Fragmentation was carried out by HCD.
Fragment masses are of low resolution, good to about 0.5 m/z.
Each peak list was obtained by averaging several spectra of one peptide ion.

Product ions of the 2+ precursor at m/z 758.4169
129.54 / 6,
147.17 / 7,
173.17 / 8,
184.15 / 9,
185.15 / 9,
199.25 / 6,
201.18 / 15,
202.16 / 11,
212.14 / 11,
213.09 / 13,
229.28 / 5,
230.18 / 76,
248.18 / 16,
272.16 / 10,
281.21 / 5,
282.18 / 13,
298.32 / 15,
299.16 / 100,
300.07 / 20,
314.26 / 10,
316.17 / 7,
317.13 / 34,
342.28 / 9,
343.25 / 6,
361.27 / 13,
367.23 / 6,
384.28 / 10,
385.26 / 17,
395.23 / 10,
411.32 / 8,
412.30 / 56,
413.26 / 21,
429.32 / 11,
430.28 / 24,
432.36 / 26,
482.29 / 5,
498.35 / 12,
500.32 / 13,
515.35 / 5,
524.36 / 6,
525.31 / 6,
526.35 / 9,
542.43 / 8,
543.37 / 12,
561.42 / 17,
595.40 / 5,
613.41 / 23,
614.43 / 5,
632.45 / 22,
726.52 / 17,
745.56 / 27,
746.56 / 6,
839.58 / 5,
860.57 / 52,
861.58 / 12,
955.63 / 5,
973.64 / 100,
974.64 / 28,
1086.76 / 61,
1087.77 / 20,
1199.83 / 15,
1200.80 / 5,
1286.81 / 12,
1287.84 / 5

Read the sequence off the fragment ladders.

With m/z 758.4169 and charge 2+, the precursor has a neutral mass of 1514.819 Da.

Reading the y ions from the C-terminus, with water plus a proton (19.018) as the start:
y1 147.17: +128.15 = K/Q
y2 248.18: +101.01 = T
y3 361.27: +113.09 = L/I
y4 432.36: +71.09 = A
y5 561.42: +129.06 = E
y6 632.45: +71.03 = A
y7 745.56: +113.11 = L/I
y8 860.57: +115.01 = D
y9 973.64: +113.07 = L/I
y10 1086.76: +113.12 = L/I
y11 1199.83: +113.07 = L/I
y12 1286.81: +86.98 = S
Beyond the last y ion, up to the whole peptide (MH+): 229.02 = maybe D + N, or K/Q + T; order not shown

Reading from the N-terminal end, the b series starts at a proton (1.007):
b2 230.18: +229.17 = maybe D + N, or K/Q + T; order not shown
b3 317.13: +86.95 = S
b4 430.28: +113.15 = L/I
b5 543.37: +113.09 = L/I

Reading, N- to C-terminus: (229.17 Da)SLLLDLAEALT(K/Q) (unresolved stretches are given as masses). Read L as L or I.

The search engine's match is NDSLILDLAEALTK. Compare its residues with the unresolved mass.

229.17: ND, 229.070 by calculation
Peptide mass: 1514.819 Da (calculated).

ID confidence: 0.99
Marked peaks: 147.17: y1+, 212.14: b2-H2O+, 213.09: b2-NH3+, 230.18: b2+, 248.18: y2+, 299.16: b3-H2O+, 317.13: b3+, 361.27: y3+, 412.30: b4-H2O+, 430.28: b4+, 432.36: y4+, 515.35: a5+, 525.31: b5-H2O+, 526.35: b5-NH3+, 543.37: b5+, 561.42: y5+, 632.45: y6+, 745.56: y7+, 746.56: y7+ 13C, 860.57: y8+, 861.58: y8+ 13C, 973.64: y9+, 974.64: y9+ 13C, 1086.76: y10+, 1087.77: y10+ 13C, 1199.83: y11+, 1200.80: y11+ 13C, 1286.81: y12+, 1287.84: y12+ 13C